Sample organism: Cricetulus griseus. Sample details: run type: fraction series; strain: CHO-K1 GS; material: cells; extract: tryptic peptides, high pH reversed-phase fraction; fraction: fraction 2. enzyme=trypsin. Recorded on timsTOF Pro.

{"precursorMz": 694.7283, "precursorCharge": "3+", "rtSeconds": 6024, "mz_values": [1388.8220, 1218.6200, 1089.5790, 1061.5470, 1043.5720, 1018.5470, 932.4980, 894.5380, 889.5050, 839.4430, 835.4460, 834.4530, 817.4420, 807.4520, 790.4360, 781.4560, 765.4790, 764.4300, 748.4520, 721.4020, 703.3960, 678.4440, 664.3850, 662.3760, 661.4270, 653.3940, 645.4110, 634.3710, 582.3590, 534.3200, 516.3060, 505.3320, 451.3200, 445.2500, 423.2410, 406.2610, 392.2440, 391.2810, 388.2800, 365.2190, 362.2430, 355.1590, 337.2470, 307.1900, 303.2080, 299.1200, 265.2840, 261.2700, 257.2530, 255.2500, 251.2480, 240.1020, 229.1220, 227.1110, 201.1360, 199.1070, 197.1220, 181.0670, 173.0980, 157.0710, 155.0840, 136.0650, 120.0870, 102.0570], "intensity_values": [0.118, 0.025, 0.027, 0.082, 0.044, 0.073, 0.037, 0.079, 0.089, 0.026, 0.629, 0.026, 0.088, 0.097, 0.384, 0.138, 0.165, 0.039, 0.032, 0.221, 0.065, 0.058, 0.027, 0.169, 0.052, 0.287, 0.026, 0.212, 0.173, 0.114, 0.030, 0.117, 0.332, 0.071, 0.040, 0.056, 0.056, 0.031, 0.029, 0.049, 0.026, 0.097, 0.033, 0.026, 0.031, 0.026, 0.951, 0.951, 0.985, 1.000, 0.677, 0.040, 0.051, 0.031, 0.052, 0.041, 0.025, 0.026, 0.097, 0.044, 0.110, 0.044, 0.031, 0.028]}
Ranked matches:
  (+304.21)-TQQQVEAEVSNIK(+304.21) | 0.99
Modifications: a TMTpro tag on the N-terminus and a TMTpro tag on K13; Monoisotopic mass: 2081.1614 Da; Backbone bonds with an ion: 11 of 12; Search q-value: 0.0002; Protein: COP9 signalosome complex subunit 7b isoform X1 (Cops7b, A0A9J7F7T2); Location: 220-232; Taxon: Cricetulus griseus; Measured neutral mass: 2081.163 Da; Order not fixed by the main ion series: N11-I12
Annotation: 406.2610 [b1] | 451.3200 [y1] | 516.3060 [b2-H2O] | 534.3200 [b2] | 661.4270 [y3-NH3] | 662.3760 [b3] | 678.4440 [y3] | 748.4520 [y4-NH3] | 765.4790 [y4] | 790.4360 [b4] | 889.5050 [b5] | 1018.5470 [b6] | 1089.5790 [b7] | 1218.6200 [b8]
Another precursor seems to contribute: (+304.21)-SLESNPEQLQAMK(+304.21) (3+, m/z 695.05): 505.3320 [b2] | 582.3590 [y2] | 634.3710 [b3] | 653.3940 [y3] | 721.4020 [b4] | 781.4560 [y4] | 835.4460 [b5] | 894.5380 [y5] | 932.4980 [b6] | 1061.5470 [b7]